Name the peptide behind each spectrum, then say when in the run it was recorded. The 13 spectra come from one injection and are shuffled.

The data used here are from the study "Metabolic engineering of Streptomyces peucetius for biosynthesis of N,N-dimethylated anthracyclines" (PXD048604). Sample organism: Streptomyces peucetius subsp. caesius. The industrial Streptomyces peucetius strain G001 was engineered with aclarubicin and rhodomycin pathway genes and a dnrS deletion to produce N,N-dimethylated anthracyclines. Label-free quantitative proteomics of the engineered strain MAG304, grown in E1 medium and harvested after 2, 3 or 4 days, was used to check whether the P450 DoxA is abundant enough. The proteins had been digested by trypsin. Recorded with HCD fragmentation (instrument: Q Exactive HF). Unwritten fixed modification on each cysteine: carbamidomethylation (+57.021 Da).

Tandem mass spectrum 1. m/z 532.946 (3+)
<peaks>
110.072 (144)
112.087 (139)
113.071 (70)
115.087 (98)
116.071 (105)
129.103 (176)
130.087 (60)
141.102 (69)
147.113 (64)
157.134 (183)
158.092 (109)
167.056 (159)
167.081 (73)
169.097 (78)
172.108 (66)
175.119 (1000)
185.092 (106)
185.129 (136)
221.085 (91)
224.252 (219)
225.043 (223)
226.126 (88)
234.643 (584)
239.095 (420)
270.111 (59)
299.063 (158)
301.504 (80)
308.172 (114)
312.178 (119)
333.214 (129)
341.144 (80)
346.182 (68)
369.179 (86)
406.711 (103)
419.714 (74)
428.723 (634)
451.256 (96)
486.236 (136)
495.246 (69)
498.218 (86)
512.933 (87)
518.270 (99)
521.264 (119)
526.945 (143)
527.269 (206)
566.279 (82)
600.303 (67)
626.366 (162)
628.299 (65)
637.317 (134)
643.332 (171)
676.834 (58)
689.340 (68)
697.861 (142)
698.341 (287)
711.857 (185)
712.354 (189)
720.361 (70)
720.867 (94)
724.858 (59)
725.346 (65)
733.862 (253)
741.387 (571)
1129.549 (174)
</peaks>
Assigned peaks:
175.12: y1
312.18: y2
234.64: y3++
428.72: y7++
486.24: y8++
185.13: b2
626.37: b6
741.39: b7
1129.55: b11
643.33: b12++
711.86: b13++
158.09: y1-NH3
451.26: y3-NH3
566.28: y4-NH3
637.32: y5-NH3
419.71: y7-H2O++
698.34: y12-NH3++
733.86: y13-NH3++
157.13: a2
526.95: p-H2O+++
527.27: p-NH3+++
110.07: imm(H)
112.09: imm(R-NH3)
712.35: b13++ 13C
Best hit: LAGRLDDTTADRHR
Reliability: near certain
Alternative assignments: none
Eluted at 18.7 min

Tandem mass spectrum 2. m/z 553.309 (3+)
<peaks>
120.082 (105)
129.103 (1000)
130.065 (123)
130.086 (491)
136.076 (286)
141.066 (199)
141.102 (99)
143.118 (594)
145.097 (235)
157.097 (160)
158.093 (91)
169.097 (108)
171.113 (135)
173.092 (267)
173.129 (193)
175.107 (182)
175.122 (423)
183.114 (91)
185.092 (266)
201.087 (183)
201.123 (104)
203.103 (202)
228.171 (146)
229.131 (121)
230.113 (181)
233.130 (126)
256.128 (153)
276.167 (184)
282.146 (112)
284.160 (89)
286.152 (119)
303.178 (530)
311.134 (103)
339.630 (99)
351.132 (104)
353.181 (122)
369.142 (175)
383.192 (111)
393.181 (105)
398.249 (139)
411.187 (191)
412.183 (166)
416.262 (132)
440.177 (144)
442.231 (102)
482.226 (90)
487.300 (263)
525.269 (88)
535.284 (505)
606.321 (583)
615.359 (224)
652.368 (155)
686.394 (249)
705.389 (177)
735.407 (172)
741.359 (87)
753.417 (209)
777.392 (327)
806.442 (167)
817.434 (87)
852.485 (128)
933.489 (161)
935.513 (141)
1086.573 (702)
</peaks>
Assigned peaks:
175.12: y1
303.18: y2
416.26: y3
487.30: y4
615.36: y5
686.39: y6
817.43: y7
1086.57: y10
203.10: b2
158.09: y1-NH3
286.15: y2-NH3
398.25: y3-H2O
535.28: y10-NH3++
185.09: b2-H2O
256.13: b3-H2O
652.37: b7-NH3
175.11: a2
Best hit: TTAAVKPATMAQALQR
Reliability: near certain
Alternative assignments: none
Another precursor seems to contribute: KPDTPLTVTVAGTTTR (3+, m/z 553.31): y2 276.17, b4 442.23, y6 606.32, y7 705.39, b7 753.42, y8 806.44, b8 852.49
Eluted at 34.6 min

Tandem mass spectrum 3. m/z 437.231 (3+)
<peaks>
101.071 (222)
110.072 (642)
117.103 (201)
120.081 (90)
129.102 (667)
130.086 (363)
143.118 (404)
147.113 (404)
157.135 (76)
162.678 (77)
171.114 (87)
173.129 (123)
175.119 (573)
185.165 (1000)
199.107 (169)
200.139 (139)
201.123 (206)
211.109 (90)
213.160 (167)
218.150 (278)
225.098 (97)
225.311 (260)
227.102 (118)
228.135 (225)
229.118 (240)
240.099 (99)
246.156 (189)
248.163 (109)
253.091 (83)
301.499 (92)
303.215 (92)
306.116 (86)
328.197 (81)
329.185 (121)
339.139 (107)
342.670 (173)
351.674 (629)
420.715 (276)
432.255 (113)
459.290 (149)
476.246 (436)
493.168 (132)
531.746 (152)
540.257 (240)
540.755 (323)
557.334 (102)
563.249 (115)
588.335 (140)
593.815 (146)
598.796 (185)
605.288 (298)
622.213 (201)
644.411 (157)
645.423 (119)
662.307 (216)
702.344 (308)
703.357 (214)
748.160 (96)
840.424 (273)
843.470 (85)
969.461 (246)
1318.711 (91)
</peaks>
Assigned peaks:
147.11: y1
218.15: y2
459.29: y4
588.34: y5
703.36: y6
840.42: y7
420.72: y7++
969.46: y8
598.80: y10++
213.16: b2
129.10: y1-H2O
130.09: y1-NH3
200.14: y2-H2O
201.12: y2-NH3
328.20: y3-H2O
329.19: y3-NH3
540.26: y9-H2O++
540.76: y9-NH3++
185.17: a2
101.07: imm(Q)
110.07: imm(H)
Best hit: IVQEHDELQAK
Reliability: near certain
Alternative assignments: none
Eluted at 20.7 min

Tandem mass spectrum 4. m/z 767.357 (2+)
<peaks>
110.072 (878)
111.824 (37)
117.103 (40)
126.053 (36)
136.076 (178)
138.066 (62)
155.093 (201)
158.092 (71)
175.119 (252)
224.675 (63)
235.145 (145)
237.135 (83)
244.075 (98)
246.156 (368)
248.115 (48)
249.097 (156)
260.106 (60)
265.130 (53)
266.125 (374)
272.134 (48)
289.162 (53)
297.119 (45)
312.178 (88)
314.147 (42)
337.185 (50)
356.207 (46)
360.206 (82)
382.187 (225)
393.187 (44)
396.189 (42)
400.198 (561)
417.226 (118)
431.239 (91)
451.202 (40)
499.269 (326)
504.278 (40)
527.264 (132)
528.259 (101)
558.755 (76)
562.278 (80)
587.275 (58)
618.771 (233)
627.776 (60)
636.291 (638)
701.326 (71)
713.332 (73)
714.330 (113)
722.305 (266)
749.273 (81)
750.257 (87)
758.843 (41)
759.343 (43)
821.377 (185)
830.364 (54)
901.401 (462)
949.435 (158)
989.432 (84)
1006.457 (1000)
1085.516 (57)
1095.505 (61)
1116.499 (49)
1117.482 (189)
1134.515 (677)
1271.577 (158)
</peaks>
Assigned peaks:
175.12: y1
289.16: y2
431.24: y4
562.28: y5
722.31: y6
821.38: y7
949.44: y8
1006.46: y9
1134.52: y10
1271.58: y11
636.29: y11++
400.20: b3
528.26: b4
713.33: b6
158.09: y1-NH3
272.13: y2-NH3
989.43: y9-NH3
1117.48: y10-NH3
627.78: y11-NH3++
382.19: b3-H2O
235.15: a2
758.84: p-NH3++
237.14: internal VH
260.11: internal VC
266.13: internal HQ
314.15: internal QGQ
451.20: internal HQGQ
110.07: imm(H)
136.08: imm(Y)
759.34: p-NH3++ 13C
Best hit: YVHQGQVCMAANR
Reliability: near certain
Alternative assignments: none
Eluted at 21.9 min

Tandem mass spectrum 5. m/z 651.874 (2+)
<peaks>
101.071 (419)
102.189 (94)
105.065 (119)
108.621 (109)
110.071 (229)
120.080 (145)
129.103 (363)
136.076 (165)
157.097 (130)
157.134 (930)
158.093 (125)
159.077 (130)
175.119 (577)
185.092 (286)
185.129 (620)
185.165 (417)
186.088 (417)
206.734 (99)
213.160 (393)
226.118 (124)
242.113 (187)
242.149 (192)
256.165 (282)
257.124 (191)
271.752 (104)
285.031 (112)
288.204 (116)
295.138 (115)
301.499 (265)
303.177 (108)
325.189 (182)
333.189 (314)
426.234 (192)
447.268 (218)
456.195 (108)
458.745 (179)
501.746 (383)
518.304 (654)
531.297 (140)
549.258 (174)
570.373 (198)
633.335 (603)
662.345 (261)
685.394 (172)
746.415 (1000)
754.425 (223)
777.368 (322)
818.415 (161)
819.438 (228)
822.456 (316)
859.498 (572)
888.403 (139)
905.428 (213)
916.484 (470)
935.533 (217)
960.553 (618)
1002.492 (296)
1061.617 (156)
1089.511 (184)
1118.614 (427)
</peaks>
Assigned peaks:
175.12: y1
447.27: y4
518.30: y5
633.34: y6
746.42: y7
859.50: y8
960.55: y9
531.30: y10++
1118.61: y11
185.13: b2
242.15: b3
158.09: y1-NH3
325.19: b4-H2O
426.23: b5-H2O
157.13: a2
159.08: internal GT
Best hit: ALGTTLLDASGKR
Reliability: near certain
Alternative assignments: none
Another precursor seems to contribute: IVSPQDLTDSAR (2+, m/z 651.34): b2 213.16, y3 333.19, y6 662.35, y8 905.43, y9 1002.49, y10 1089.51
Eluted at 36.3 min

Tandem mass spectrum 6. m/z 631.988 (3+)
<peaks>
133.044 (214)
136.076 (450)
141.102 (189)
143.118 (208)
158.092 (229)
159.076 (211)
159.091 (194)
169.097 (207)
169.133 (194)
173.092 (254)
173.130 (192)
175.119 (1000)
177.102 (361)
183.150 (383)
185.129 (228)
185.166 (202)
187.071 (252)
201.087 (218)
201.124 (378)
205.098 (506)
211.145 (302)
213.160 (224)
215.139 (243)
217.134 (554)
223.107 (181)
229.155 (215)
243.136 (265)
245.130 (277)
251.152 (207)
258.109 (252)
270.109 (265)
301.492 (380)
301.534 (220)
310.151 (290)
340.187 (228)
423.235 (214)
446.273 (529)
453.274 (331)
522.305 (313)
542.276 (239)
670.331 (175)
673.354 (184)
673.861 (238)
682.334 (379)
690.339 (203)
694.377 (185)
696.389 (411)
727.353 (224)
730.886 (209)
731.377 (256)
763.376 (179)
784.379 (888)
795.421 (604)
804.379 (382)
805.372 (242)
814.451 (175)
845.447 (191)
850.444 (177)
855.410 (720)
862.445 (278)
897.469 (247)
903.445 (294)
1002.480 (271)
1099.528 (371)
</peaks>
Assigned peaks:
175.12: y1
542.28: y4
670.33: y6
727.35: y7
784.38: y8
855.41: y9
1002.48: y10
1099.53: y11
310.15: b3
423.24: b4
522.31: b5
682.33: b6
795.42: b7
158.09: y1-NH3
133.04: imm(C(cam))
136.08: imm(Y)
Best hit: THALVCLPFAGGGAGFYR
Reliability: near certain
Alternative assignments: none
Eluted at 57.1 min

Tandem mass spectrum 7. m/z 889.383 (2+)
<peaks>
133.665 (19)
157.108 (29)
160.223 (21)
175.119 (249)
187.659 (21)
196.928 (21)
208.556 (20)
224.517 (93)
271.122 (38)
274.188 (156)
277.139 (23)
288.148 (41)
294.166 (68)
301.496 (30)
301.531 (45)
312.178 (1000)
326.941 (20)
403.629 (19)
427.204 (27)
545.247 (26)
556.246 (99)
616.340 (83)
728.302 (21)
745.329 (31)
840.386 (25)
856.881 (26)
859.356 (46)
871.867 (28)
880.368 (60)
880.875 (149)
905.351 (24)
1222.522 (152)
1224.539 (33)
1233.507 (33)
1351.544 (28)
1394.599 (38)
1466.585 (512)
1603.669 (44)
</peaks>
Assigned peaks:
175.12: y1
312.18: y2
427.20: y3
556.25: y4
1233.51: y10
288.15: b2
545.25: b4
745.33: b6
1222.52: b10
1351.54: b11
1466.59: b12
157.11: y1-H2O
294.17: y2-H2O
271.12: b2-NH3
728.30: b6-NH3
880.37: p-H2O++
880.88: p-NH3++
Best hit: MRQEAEQYADEDHR
Reliability: near certain
Alternative assignments: none
Eluted at 18.9 min

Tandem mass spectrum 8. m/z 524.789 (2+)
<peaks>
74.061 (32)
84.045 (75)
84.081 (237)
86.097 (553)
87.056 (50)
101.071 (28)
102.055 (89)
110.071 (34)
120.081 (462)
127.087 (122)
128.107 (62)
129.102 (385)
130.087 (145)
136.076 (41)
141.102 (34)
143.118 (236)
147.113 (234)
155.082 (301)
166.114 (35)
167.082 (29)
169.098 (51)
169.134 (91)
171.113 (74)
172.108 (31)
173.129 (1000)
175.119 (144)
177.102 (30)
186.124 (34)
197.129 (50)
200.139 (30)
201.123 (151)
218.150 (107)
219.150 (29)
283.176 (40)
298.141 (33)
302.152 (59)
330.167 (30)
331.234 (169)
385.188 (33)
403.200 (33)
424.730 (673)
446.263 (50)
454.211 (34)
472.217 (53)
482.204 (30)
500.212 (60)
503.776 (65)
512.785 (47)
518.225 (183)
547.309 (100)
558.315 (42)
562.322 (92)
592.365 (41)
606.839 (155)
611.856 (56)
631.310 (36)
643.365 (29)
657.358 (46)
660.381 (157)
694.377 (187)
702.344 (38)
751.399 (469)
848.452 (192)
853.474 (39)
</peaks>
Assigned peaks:
147.11: y1
218.15: y2
331.23: y3
446.26: y4
547.31: y5
694.38: y6
751.40: y7
848.45: y8
424.73: y8++
201.12: b2
129.10: y1-H2O
130.09: y1-NH3
200.14: y2-H2O
173.13: a2
127.09: internal PG-CO
155.08: internal PG
302.15: internal PGF
330.17: internal TDL
403.20: internal PGFT
518.23: internal PGFTD
631.31: internal PGFTDL
74.06: imm(T)
84.08: imm(K-NH3)
86.10: imm(L/I)
120.08: imm(F)
Best hit: SIPGFTDLAK
Reliability: near certain
Alternative assignments: none
Eluted at 46.0 min

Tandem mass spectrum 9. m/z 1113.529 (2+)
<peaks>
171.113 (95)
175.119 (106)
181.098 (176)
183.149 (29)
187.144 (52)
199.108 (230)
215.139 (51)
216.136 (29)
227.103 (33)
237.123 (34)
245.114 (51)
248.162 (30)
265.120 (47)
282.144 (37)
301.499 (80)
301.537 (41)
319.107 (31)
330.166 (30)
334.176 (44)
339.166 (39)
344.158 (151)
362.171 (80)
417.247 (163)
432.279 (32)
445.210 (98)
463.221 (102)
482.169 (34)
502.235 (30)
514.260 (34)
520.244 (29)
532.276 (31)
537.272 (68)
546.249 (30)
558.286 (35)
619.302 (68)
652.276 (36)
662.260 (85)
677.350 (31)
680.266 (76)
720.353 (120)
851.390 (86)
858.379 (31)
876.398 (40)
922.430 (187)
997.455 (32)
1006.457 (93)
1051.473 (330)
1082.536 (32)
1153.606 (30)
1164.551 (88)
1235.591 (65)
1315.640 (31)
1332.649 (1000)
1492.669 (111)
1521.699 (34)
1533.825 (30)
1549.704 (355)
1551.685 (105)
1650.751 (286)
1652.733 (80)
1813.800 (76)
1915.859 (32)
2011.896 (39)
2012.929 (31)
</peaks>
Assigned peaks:
175.12: y1
417.25: y3
532.28: y4
619.30: y5
720.35: y6
851.39: y7
922.43: y8
1051.47: y9
1164.55: y10
1235.59: y11
1332.65: y12
1492.67: y13
1549.70: y14
1650.75: y15
1813.80: y16
2011.90: y18
1006.46: y18++
215.14: b2
677.35: b6
514.26: y4-H2O
1315.64: y12-NH3
997.46: y18-H2O++
558.29: b5-H2O
876.40: b8-H2O
187.14: a2
171.11: internal TP-CO
181.10: internal TP-H2O
199.11: internal TP
237.12: internal TY-CO
265.12: internal TY
319.11: internal TGC
344.16: internal PTY-H2O
362.17: internal PTY
445.21: internal IEAM
463.22: internal TPTY
482.17: internal YTGC
520.24: internal PTYTG
680.27: internal PTYTGC
Best hit: LTPTYTGCPAIEAMTSDIER
Reliability: near certain
Alternative assignments: none
Eluted at 56.7 min

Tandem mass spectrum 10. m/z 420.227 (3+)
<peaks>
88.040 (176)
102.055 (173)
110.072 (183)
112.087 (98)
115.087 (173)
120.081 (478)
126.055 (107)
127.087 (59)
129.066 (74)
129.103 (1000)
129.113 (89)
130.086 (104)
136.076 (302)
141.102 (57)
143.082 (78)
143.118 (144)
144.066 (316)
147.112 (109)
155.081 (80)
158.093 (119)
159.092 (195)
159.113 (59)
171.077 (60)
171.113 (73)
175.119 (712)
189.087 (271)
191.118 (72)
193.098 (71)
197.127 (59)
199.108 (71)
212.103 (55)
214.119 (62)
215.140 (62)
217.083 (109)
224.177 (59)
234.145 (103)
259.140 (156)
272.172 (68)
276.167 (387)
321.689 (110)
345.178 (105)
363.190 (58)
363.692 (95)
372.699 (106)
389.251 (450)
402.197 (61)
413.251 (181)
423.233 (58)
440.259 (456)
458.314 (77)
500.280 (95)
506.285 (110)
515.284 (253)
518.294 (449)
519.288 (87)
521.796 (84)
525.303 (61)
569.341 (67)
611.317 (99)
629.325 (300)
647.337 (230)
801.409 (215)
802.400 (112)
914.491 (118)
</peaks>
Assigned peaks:
175.12: y1
276.17: y2
389.25: y3
518.29: y4
647.34: y5
372.70: y6++
801.41: y7
914.49: y8
521.80: y9++
217.08: b2
345.18: b3
515.28: b5
158.09: y1-NH3
259.14: y2-NH3
500.28: y4-H2O
629.33: y5-H2O
363.69: y6-H2O++
88.04: a1
189.09: a2
127.09: internal GP-CO
143.12: internal LG-CO
155.08: internal GP
171.11: internal LG
197.13: internal IT-H2O
215.14: internal IT
102.06: imm(E)
112.09: imm(R-NH3)
129.11: imm(R)
Best hit: DTKLGPEEITR
Reliability: near certain
Alternative assignments: none
Eluted at 29.7 min

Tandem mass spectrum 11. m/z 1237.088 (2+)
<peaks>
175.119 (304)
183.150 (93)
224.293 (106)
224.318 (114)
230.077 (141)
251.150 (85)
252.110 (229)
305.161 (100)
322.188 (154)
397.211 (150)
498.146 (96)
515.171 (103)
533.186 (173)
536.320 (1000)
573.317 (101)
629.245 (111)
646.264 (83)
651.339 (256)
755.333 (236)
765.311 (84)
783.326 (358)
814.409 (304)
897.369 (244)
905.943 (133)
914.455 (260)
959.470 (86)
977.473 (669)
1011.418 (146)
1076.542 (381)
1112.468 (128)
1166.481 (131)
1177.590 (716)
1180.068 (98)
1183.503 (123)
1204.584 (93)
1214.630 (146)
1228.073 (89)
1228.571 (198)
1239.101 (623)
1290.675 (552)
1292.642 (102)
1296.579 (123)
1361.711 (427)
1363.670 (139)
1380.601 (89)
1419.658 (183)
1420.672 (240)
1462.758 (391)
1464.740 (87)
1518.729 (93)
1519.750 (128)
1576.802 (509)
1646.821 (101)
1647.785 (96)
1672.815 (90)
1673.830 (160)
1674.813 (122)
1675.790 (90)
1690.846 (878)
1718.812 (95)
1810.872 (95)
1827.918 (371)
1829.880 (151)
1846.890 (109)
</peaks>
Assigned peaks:
175.12: y1
322.19: y2
536.32: y4
814.41: y6
977.47: y7
1076.54: y8
1177.59: y9
1290.68: y10
1361.71: y11
1462.76: y12
1576.80: y13
1690.85: y14
1827.92: y15
914.46: y15++
230.08: b2
533.19: b5
646.26: b6
783.33: b7
897.37: b8
1011.42: b9
1112.47: b10
1183.50: b11
1296.58: b12
305.16: y2-NH3
959.47: y7-H2O
1673.83: y14-NH3
1810.87: y15-NH3
905.94: y15-NH3++
515.17: b5-H2O
629.25: b6-NH3
765.31: b7-H2O
1166.48: b11-NH3
1380.60: b13-NH3
755.33: a7
1228.07: p-H2O++
1228.57: p-NH3++
251.15: internal LH
252.11: internal HN
Best hit: DNTDSLHNNTALTVYYDTIFR
Reliability: near certain
Alternative assignments: none
Eluted at 63.4 min

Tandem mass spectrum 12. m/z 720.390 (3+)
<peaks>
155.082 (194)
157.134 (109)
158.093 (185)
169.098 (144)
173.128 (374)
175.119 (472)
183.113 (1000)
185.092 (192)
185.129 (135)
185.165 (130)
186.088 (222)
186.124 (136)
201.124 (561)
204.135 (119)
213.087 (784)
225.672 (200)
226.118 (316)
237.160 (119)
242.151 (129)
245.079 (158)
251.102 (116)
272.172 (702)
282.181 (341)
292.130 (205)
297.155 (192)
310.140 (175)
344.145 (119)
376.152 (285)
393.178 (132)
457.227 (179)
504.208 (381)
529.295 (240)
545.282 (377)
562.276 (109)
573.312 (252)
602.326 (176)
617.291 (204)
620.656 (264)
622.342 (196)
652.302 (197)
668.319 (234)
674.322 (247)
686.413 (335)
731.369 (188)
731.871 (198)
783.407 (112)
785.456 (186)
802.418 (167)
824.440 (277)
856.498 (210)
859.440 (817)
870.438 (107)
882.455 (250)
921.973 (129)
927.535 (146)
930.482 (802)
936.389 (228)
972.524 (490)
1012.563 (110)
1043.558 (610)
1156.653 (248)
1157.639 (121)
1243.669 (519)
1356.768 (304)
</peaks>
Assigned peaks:
175.12: y1
545.28: y5
674.32: y6
802.42: y7
859.44: y8
972.52: y9
1043.56: y10
1156.65: y11
1243.67: y12
622.34: y12++
1356.77: y13
824.44: y15++
930.48: y17++
620.66: y17+++
201.12: b2
158.09: y1-NH3
921.97: y17-NH3++
183.11: b2-H2O
282.18: b3-H2O
173.13: a2
157.13: internal LA-CO
185.09: internal PD-CO
185.13: internal LA
186.09: internal GQ
186.12: internal GK
213.09: internal PD
242.15: internal QL
292.13: internal YQ
376.15: internal PDY
504.21: internal PDYQ
617.29: internal PDYQL
Best hit: VTVPDYQLSLAIGKEGQNAR
Reliability: near certain
Alternative assignments: none
Eluted at 48.4 min

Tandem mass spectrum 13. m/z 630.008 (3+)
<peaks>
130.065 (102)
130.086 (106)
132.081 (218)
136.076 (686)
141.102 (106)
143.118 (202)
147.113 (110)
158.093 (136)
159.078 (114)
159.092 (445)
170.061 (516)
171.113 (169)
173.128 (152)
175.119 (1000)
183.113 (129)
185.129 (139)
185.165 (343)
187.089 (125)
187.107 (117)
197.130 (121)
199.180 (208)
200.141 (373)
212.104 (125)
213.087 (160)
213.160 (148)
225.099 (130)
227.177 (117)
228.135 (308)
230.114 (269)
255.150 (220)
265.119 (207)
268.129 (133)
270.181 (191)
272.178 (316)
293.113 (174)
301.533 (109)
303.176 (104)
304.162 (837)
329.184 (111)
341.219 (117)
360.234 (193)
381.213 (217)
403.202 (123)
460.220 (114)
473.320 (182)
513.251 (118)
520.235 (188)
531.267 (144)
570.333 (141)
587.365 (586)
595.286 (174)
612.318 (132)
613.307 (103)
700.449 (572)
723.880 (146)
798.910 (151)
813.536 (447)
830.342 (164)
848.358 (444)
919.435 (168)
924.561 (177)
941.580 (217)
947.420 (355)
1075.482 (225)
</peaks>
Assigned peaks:
175.12: y1
360.23: y3
473.32: y4
587.37: y5
700.45: y6
813.54: y7
941.58: y8
848.36: b8
947.42: b9
1075.48: b10
158.09: y1-NH3
570.33: y5-NH3
924.56: y8-NH3
213.09: b2-H2O
830.34: b8-H2O
919.44: a9
341.22: internal VQL
Best hit: ETGRDTMGVQLINLGKR
Reliability: near certain
Alternative assignments: none
Eluted at 42.1 min